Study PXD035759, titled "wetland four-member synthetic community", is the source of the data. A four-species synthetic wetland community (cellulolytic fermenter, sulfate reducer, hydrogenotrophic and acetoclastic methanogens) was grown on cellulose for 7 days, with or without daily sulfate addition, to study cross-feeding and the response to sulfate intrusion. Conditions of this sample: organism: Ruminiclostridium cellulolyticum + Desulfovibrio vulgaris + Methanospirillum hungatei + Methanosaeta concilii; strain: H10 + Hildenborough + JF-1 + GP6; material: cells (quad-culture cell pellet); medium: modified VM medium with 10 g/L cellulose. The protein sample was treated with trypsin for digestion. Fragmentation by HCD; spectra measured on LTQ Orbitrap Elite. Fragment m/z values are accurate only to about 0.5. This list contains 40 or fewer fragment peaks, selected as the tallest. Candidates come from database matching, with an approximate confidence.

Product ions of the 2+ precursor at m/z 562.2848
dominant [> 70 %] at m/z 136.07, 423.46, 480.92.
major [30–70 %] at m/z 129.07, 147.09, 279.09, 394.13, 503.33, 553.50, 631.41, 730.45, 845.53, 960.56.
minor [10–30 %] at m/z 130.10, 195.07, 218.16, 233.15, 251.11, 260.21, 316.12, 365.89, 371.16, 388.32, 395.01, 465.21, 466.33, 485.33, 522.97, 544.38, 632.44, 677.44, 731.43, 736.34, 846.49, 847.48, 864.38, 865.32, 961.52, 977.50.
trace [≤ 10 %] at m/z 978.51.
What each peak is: 147.09 = y1; 260.21 = y2; 388.32 = y3; 503.33 = y4; 631.41 = y5; 730.45 = y6; 365.89 = y6^2+; 845.53 = y7; 423.46 = y7^2+; 960.56 = y8; 480.92 = y8^2+; 279.09 = b2; 394.13 = b3; 736.34 = b6; 864.38 = b7; 977.50 = b8; 129.07 = y1-18; 371.16 = y3-17; 485.33 = y4-18; 251.11 = a2; 465.21 = a4; 553.50 = precursor-18^2+; 395.01 = b3 isotope; 632.44 = y5 isotope; 731.43 = y6 isotope; 846.49 = y7 isotope; 865.32 = b7 isotope; 961.52 = y8 isotope; 978.51 = b8 isotope
Match: YDDVKDQIK
Est. probability: 99%
PTMs: none; Formula: C49H78N12O18; Mass error: -0.6 ppm; Share of listed intensity explained: 77%; Organism: Ruminiclostridium cellulolyticum; Stretches of unproven order: none